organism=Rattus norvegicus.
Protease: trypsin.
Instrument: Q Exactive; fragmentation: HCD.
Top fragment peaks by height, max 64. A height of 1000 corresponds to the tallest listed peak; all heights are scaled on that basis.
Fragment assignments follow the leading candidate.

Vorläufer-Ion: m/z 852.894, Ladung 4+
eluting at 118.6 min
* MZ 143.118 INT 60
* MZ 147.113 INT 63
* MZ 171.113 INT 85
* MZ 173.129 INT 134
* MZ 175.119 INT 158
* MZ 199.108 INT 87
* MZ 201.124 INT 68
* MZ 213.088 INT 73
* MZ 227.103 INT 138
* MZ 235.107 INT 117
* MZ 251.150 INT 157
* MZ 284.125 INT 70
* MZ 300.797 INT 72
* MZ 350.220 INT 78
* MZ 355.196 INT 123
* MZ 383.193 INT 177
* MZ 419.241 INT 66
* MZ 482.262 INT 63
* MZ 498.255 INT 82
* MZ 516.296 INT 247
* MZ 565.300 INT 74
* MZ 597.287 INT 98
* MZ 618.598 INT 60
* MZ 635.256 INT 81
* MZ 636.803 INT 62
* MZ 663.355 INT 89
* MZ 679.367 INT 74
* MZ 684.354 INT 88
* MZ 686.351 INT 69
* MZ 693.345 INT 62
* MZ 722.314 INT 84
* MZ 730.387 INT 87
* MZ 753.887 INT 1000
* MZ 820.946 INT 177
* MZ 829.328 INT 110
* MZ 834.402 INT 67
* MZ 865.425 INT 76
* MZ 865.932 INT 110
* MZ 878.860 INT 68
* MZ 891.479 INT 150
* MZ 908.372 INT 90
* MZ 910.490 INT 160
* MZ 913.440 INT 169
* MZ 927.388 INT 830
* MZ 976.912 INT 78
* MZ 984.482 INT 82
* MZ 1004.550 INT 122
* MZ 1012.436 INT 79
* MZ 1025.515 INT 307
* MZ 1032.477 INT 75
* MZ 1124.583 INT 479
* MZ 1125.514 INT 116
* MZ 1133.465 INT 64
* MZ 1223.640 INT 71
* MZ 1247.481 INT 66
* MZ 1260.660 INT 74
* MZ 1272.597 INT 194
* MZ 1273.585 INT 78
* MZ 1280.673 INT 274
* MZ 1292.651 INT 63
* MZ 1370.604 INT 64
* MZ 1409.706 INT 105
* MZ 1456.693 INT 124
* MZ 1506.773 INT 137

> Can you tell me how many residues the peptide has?
Its length is 30 residues.

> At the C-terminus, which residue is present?
Arginine, written R.

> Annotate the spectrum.
175.119 y1, 635.256 y5, 908.372 y7, 1247.481 y10, 829.328 y14++, 878.860 y15++, 927.388 y16++, 618.598 y16+++, 976.912 y17++, 1012.436 y18++, 251.150 b2, 350.220 b3, 679.367 b6, 913.440 b8, 1125.514 b10, 1272.597 b11, 636.803 b11++, 693.345 b12++, 1456.693 b13, 834.402 b23+++, 419.241 b4-H2O

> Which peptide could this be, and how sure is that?
IHVSLEM(ox)SPDFLAVPVGSHEDSHC(cam)IC(cam)GNER
Match confidence: 99%

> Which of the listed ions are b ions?
b2, b3, b6, b8, b10, b11, b12, b13 and b23.

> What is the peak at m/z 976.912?
The m/z 976.912 peak is y17++, meaning the last 17 residues (VPVGSHEDSHCICGNER), charge 2+.

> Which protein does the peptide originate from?
Alpha-1-macroglobulin (A1m, Q63041), residues 838 to 867; number of other genes with the same peptide: 1.

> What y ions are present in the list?
y1, y5, y7, y10, y14, y15, y16, y17 and y18.